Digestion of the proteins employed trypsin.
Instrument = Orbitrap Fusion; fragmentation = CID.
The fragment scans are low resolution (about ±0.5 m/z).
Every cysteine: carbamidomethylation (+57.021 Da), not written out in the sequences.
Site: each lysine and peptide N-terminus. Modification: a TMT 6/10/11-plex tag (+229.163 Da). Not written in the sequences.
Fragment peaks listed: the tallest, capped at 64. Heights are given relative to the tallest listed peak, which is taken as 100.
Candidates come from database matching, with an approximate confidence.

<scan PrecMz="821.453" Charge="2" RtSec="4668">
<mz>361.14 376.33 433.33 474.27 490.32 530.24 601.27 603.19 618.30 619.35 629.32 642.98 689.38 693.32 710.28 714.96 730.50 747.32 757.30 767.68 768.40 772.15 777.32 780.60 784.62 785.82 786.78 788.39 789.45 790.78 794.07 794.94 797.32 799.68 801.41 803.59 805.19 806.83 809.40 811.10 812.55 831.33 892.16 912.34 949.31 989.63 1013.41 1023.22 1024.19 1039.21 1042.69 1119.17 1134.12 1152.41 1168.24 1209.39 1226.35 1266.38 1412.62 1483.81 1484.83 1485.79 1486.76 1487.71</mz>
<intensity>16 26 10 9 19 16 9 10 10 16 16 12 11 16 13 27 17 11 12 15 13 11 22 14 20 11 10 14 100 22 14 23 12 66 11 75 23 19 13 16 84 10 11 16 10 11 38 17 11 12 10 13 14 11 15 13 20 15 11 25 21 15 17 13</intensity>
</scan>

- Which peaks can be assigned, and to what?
  y1 = 376.33, y2 = 433.33, y4 = 710.28, y6 = 912.34, y7 = 1013.41, b2 = 530.24, b3 = 629.32, b4 = 730.50, b5 = 831.33, b8 = 1209.39, b9 = 1266.38, y4-NH3 = 693.32, a3 = 601.27, prec-H2O++ = 812.55

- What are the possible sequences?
  WNVTTTNYGK
Confidence: 0.99

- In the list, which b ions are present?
  b2, b3, b4, b5, b8 and b9.